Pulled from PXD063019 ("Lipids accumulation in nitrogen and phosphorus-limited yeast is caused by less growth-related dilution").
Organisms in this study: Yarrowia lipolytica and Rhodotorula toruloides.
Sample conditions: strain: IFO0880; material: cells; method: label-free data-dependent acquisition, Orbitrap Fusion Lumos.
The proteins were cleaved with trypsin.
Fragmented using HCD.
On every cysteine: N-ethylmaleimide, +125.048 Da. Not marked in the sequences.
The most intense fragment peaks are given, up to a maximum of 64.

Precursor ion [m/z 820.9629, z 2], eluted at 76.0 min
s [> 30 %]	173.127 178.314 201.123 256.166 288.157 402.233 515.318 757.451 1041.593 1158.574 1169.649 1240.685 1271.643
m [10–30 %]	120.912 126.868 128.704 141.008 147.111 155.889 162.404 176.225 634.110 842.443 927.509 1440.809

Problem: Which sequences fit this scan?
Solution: TVSLAGANGLLELPASK
ID confidence: firm, 99%
Alternative assignments: n/a

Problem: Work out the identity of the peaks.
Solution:
1169.649  y12
402.233  y4
173.127  a2
1240.685  y13
201.123  b2
757.451  y7
515.318  y5
288.157  b3
1041.593  y10
1440.809  y15
147.111  y1

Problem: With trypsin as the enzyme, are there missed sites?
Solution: None.

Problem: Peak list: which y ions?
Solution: y1, y4, y5, y7, y10, y12, y13 and y15.

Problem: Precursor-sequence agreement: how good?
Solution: Theory gives m/z 820.9645; the error is then -2.0 ppm.